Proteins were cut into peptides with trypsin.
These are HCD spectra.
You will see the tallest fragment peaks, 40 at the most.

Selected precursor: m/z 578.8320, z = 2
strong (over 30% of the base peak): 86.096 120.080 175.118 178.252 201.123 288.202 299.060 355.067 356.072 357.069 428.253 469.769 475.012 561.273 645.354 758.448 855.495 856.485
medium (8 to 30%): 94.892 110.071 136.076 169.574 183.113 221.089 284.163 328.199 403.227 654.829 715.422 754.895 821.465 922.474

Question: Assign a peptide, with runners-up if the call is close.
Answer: LSTPIEIDIR (prob. 0.99)

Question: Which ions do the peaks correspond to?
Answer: y7 at 855.50 | y2 at 288.20 | y5 at 645.35 | y7^2 at 428.25 | b2 at 201.12 | immonium L/I at 86.10 | y6 at 758.45 | y8-H2O^2 at 469.77 | y1 at 175.12 | b3-H2O at 284.16 | b2-H2O at 183.11 | y3 at 403.23

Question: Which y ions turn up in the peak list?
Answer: y1, y2, y3, y5, y6 and y7.

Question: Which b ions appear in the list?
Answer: b2.